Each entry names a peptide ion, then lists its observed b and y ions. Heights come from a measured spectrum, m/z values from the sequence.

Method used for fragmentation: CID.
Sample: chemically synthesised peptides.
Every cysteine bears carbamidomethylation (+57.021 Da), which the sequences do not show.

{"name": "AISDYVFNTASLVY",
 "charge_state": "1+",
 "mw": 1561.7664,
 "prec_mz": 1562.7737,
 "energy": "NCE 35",
 "data": [[649.319, 2.00, "b6"], [767.393, 3.00, "y7"], [796.388, 2.00, "b7"], [910.430, 2.00, "b8"], [914.462, 3.00, "y8"], [1011.478, 6.00, "b9"], [1082.515, 14.00, "b10"], [1169.547, 8.00, "b11"], [1176.594, 2.00, "y10"], [1282.631, 35.01, "b12"], [1378.652, 1.00, "y12"], [1381.700, 100.00, "b13"]]}

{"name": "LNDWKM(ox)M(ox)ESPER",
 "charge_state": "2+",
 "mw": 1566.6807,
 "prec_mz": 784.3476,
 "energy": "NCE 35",
 "data": [[228.134, 1.00, "b2"], [304.162, 1.00, "y2"], [343.161, 20.00, "b3"], [382.666, 1.00, "y6^2+"], [401.214, 34.01, "y3"], [456.184, 2.00, "y7^2+"], [488.246, 68.02, "y4"], [520.231, 6.00, "y8^2+"], [529.241, 15.00, "b4"], [540.728, 2.00, "b8^2+"], [613.271, 100.00, "y9^2+"], [617.289, 10.00, "y5"], [632.770, 2.00, "b10^2+"], [657.336, 6.00, "b5"], [670.784, 45.00, "y10^2+"], [697.292, 2.00, "b11^2+"], [727.806, 12.00, "y11^2+"], [764.324, 24.00, "y6"], [804.371, 7.00, "b6"], [911.360, 56.98, "y7"], [951.406, 3.00, "b7"], [1039.455, 25.00, "y8"], [1080.449, 26.00, "b8"], [1167.481, 12.00, "b9"], [1225.534, 6.00, "y9"], [1340.561, 5.00, "y10"], [1393.576, 9.00, "b11"]]}

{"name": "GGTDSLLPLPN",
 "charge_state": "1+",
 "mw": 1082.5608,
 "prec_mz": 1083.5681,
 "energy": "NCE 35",
 "data": [[440.250, 66.02, "y4"], [531.241, 2.00, "b6"], [553.334, 14.00, "y5"], [644.325, 20.00, "b7"], [666.419, 1.00, "y6"], [741.378, 8.00, "b8"], [753.451, 3.00, "y7"], [854.462, 100.00, "b9"], [951.515, 7.00, "b10"], [969.525, 3.00, "y9"]]}

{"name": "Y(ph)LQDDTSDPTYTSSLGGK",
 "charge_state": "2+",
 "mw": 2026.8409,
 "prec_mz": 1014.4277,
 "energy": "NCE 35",
 "data": [[357.121, 25.00, "b2"], [374.240, 18.01, "y4"], [457.235, 5.00, "y9^2+"], [461.272, 15.00, "y5"], [485.180, 18.99, "b3"], [505.761, 2.00, "y10^2+"], [548.304, 43.99, "y6"], [563.275, 2.00, "y11^2+"], [600.207, 12.00, "b4"], [649.352, 100.00, "y7"], [657.315, 2.00, "y13^2+"], [714.828, 14.00, "y14^2+"], [715.233, 24.00, "b5"], [772.342, 6.00, "y15^2+"], [812.415, 58.01, "y8"], [816.281, 48.00, "b6"], [836.371, 62.01, "y16^2+"], [892.913, 10.00, "y17^2+"], [903.313, 35.01, "b7"], [913.463, 6.00, "y9"], [1010.515, 2.00, "y10"], [1018.340, 6.00, "b8"], [1115.393, 3.00, "b9"], [1125.542, 97.02, "y11"], [1212.574, 72.02, "y12"], [1216.441, 18.01, "b10"], [1313.622, 47.00, "y13"], [1379.504, 54.00, "b11"], [1428.649, 37.01, "y14"], [1480.552, 28.00, "b12"], [1543.676, 54.98, "y15"], [1567.584, 6.00, "b13"], [1654.616, 7.00, "b14"], [1671.734, 1.00, "y16"], [1767.700, 28.00, "b15"], [1824.721, 8.00, "b16"], [1881.743, 4.00, "b17"]]}

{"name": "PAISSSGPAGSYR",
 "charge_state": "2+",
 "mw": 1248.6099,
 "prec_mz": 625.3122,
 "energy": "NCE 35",
 "data": [[282.181, 17.00, "b3"], [325.666, 8.00, "y6^2+"], [338.182, 4.00, "y2"], [369.213, 14.00, "b4"], [425.214, 4.00, "y3"], [441.209, 2.00, "y9^2+"], [456.245, 6.00, "b5"], [482.236, 15.00, "y4"], [484.725, 1.00, "y10^2+"], [541.267, 15.00, "y11^2+"], [543.277, 14.00, "b6"], [553.273, 3.00, "y5"], [576.786, 4.00, "y12^2+"], [600.299, 8.00, "b7"], [650.326, 46.00, "y6"], [707.347, 60.99, "y7"], [768.389, 4.00, "b9"], [794.379, 52.98, "y8"], [825.410, 1.00, "b10"], [881.411, 52.98, "y9"], [912.442, 2.00, "b11"], [968.443, 100.00, "y10"], [1075.505, 2.00, "b12"], [1081.527, 39.99, "y11"], [1152.564, 8.00, "y12"]]}

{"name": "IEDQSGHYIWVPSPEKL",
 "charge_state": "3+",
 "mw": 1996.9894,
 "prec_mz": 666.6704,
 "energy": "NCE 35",
 "data": [[243.134, 12.00, "b2"], [243.650, 3.00, "y4^2+"], [260.197, 13.00, "y2"], [335.692, 68.99, "y6^2+"], [358.161, 4.00, "b3"], [385.226, 12.00, "y7^2+"], [389.239, 2.00, "y3"], [465.701, 6.00, "b8^2+"], [478.266, 6.00, "y8^2+"], [486.292, 56.98, "y4"], [522.243, 18.99, "b9^2+"], [573.324, 17.00, "y5"], [615.283, 98.00, "b10^2+"], [616.340, 16.00, "y10^2+"], [630.273, 3.00, "b6"], [670.377, 7.00, "y6"], [684.869, 1.00, "y11^2+"], [713.344, 10.00, "b12^2+"], [756.896, 21.00, "y13^2+"], [767.332, 4.00, "b7"], [769.445, 25.00, "y7"], [805.386, 4.00, "b14^2+"], [820.925, 4.00, "y14^2+"], [869.907, 11.00, "b15^2+"], [878.439, 100.00, "y15^2+"], [930.395, 8.00, "b8"], [933.955, 12.00, "b16^2+"], [942.960, 21.00, "y16^2+"], [955.525, 30.00, "y8"], [1043.479, 21.00, "b9"], [1068.609, 2.00, "y9"], [1229.559, 18.99, "b10"], [1231.672, 6.00, "y10"], [1328.627, 34.01, "b11"]]}

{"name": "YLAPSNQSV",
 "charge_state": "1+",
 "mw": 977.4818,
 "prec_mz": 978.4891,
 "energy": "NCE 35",
 "data": [[447.220, 1.00, "y4"], [532.277, 1.00, "b5"], [631.305, 100.00, "y6"], [646.320, 4.00, "b6"], [702.342, 42.99, "y7"], [774.378, 10.00, "b7"], [861.410, 6.00, "b8"]]}

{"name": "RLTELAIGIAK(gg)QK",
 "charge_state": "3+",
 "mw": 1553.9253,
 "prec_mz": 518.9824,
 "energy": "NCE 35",
 "data": [[186.124, 1.00, "b3^2+"], [259.158, 2.00, "y3^2+"], [275.171, 8.00, "y2"], [294.677, 3.00, "y4^2+"], [307.187, 3.00, "b5^2+"], [342.706, 20.00, "b6^2+"], [351.219, 14.00, "y5^2+"], [371.240, 17.00, "b3"], [379.730, 30.00, "y6^2+"], [399.248, 10.00, "b7^2+"], [427.758, 32.01, "b8^2+"], [436.272, 39.99, "y7^2+"], [471.790, 5.00, "y8^2+"], [484.300, 22.00, "b9^2+"], [500.283, 36.01, "b4"], [588.346, 79.98, "y4"], [592.854, 2.00, "y10^2+"], [613.367, 21.00, "b5"], [640.888, 4.00, "b11^2+"], [684.404, 100.00, "b6"], [699.919, 18.99, "y12^2+"], [701.430, 23.00, "y5"], [704.917, 15.00, "b12^2+"], [758.452, 70.02, "y6"], [797.488, 35.01, "b7"], [854.509, 47.00, "b8"], [871.536, 7.00, "y7"], [967.594, 9.00, "b9"], [1038.631, 2.00, "b10"]]}

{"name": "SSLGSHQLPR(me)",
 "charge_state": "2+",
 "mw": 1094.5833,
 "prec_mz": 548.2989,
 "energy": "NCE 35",
 "data": [[175.071, 1.00, "b2"], [189.135, 12.00, "y1"], [286.187, 52.98, "y2"], [288.155, 2.00, "b3"], [332.698, 25.00, "y5^2+"], [345.177, 3.00, "b4"], [376.214, 16.00, "y6^2+"], [399.271, 38.99, "y3"], [404.725, 52.98, "y7^2+"], [432.209, 3.00, "b5"], [461.267, 100.00, "y8^2+"], [504.783, 23.00, "y9^2+"], [527.330, 58.98, "y4"], [569.268, 13.00, "b6"], [664.389, 50.98, "y5"], [697.326, 22.00, "b7"], [751.421, 21.00, "y6"], [808.442, 54.98, "y7"], [810.410, 46.00, "b8"], [907.463, 3.00, "b9"], [921.526, 4.00, "y8"]]}

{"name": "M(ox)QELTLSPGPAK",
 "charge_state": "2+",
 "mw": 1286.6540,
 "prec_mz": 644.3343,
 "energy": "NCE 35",
 "data": [[276.101, 27.00, "b2"], [278.658, 1.00, "y6^2+"], [315.203, 4.00, "y3"], [372.224, 6.00, "y4"], [405.144, 43.99, "b3"], [469.277, 97.02, "y5"], [518.228, 38.99, "b4"], [556.309, 97.02, "y6"], [619.276, 16.00, "b5"], [669.393, 47.00, "y7"], [732.360, 22.00, "b6"], [770.441, 100.00, "y8"], [819.392, 28.00, "b7"], [883.525, 74.02, "y9"], [973.466, 2.00, "b9"], [1012.567, 58.01, "y10"], [1140.626, 3.00, "y11"], [1141.556, 6.00, "b11"]]}

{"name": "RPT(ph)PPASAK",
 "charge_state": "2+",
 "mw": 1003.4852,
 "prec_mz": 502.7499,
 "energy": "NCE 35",
 "data": [[254.161, 31.01, "b2"], [305.182, 1.00, "y3"], [424.699, 1.00, "y8^2+"], [435.175, 8.00, "b3"], [473.272, 2.00, "y5"], [570.325, 100.00, "y6"], [751.339, 10.00, "y7"], [858.387, 3.00, "b8"]]}

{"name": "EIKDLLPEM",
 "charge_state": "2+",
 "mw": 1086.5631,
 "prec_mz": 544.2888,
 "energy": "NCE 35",
 "data": [[243.134, 1.00, "b2"], [279.101, 7.00, "y2"], [376.154, 100.00, "y3"], [469.763, 7.00, "b8^2+"], [479.768, 2.00, "y8^2+"], [489.238, 7.00, "y4"], [599.340, 3.00, "b5"], [712.424, 29.00, "b6"], [809.477, 4.00, "b7"], [845.444, 5.00, "y7"], [938.519, 4.00, "b8"]]}

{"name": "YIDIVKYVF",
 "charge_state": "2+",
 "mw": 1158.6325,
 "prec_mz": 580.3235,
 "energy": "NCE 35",
 "data": [[166.086, 9.00, "y1"], [265.155, 3.00, "y2"], [277.155, 31.01, "b2"], [278.660, 2.00, "y4^2+"], [392.182, 21.00, "b3"], [428.218, 4.00, "y3"], [442.250, 1.00, "y7^2+"], [448.250, 5.00, "b7^2+"], [497.784, 30.00, "b8^2+"], [498.792, 3.00, "y8^2+"], [505.266, 22.00, "b4"], [556.313, 24.00, "y4"], [604.334, 24.00, "b5"], [655.381, 36.01, "y5"], [732.429, 8.00, "b6"], [768.465, 12.00, "y6"], [883.492, 91.99, "y7"], [895.492, 24.00, "b7"], [994.561, 100.00, "b8"], [996.576, 4.00, "y8"]]}

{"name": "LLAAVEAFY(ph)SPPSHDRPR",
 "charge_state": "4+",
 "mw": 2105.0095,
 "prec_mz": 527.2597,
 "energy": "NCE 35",
 "data": [[227.175, 8.00, "b2"], [298.213, 1.00, "b3"], [321.170, 2.00, "y8^3+"], [350.181, 1.00, "y9^3+"], [369.250, 1.00, "b4"], [428.273, 3.00, "y3"], [431.191, 3.00, "y10^3+"], [432.725, 4.00, "y7^2+"], [468.318, 3.00, "b5"], [480.214, 17.00, "y11^3+"], [481.252, 10.00, "y8^2+"], [503.893, 11.00, "y12^3+"], [546.907, 2.00, "y13^3+"], [579.930, 15.00, "y14^3+"], [597.361, 4.00, "b6"], [603.609, 9.00, "y15^3+"], [627.288, 100.00, "y16^3+"], [646.283, 11.00, "y10^2+"], [664.982, 8.00, "y17^3+"], [668.398, 8.00, "b7"], [719.817, 7.00, "y11^2+"], [755.335, 13.00, "y12^2+"], [815.466, 2.00, "b8"], [819.857, 6.00, "y13^2+"], [869.391, 4.00, "y14^2+"]]}